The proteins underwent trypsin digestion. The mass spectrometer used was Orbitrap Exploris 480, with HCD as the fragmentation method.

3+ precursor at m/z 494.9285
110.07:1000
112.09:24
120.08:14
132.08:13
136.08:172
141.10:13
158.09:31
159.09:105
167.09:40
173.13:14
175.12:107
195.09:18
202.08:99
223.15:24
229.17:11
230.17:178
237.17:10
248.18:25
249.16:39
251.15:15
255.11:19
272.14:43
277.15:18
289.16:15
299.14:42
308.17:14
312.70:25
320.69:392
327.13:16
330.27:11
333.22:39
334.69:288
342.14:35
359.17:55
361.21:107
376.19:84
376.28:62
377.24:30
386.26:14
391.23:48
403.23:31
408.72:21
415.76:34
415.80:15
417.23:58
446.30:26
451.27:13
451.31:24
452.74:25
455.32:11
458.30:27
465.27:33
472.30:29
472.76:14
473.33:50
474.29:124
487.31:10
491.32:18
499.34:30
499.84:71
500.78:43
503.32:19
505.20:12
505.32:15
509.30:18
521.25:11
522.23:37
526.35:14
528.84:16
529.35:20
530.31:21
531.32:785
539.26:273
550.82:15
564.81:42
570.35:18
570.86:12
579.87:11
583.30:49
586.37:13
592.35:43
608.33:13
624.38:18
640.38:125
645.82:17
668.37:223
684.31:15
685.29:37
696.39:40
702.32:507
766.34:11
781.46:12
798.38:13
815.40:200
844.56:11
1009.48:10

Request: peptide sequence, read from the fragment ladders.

The precursor appears at m/z 494.9285 with charge 3+; its neutral mass is 1481.764 Da.

y-ion series, C-terminus onward, starting at 19.018 (water plus a proton):
y1 175.12: +156.10 = R
y2 289.16: +114.04 = N
y3 376.19: +87.03 = S
y4 539.26: +163.07 = Y
y5 702.32: +163.06 = Y
y6 815.40: +113.08 = L/I
y8 1009.48: +194.08 = possibly G + H
From the last y ion up to MH+: 473.29 = possibly F + P, or L/I + M, after taking off the terminal +229.16

The b ions, taken from the N-terminus, build up from a proton (1.007):
b1 361.21: +360.20 = M with the terminal +229.16
b2 474.29: +113.08 = L/I
b3 531.32: +57.03 = G
b4 668.37: +137.05 = H
b5 781.46: +113.09 = L/I

Matched peptide: (tmt)-MLGHLYYSNR. Calculated mass: 1481.765 Da. The ladders do not distinguish L from I.

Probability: 0.99
Identified fragments: imm. H at 110.07; imm. R-NH3 at 112.09; imm. Y at 136.08; y1-NH3 at 158.09; internal GH-CO at 167.09; y1 at 175.12; internal GH at 195.09; internal HL-CO at 223.15; whole tag at 230.17; internal LY-CO at 249.16; internal HL at 251.15; y2-NH3 at 272.14; internal LY at 277.15; y2 at 289.16; internal YY-CO at 299.14; internal LGH at 308.17; internal YY at 327.13; a1 at 333.22; b4 2+ at 334.69; y3-NH3 at 359.17; b1 at 361.21; y3 at 376.19; b5 2+ at 391.23; a2 at 446.30; b6 2+ at 472.76; b2 at 474.29; a3 at 503.32; y4-H2O at 521.25; y4-NH3 at 522.23; b3 at 531.32; y4 at 539.26; a4 at 640.38; b4 at 668.37; y5-H2O at 684.31; y5-NH3 at 685.29; y5 at 702.32; b5 at 781.46; y6-NH3 at 798.38; y6 at 815.40; y8 at 1009.48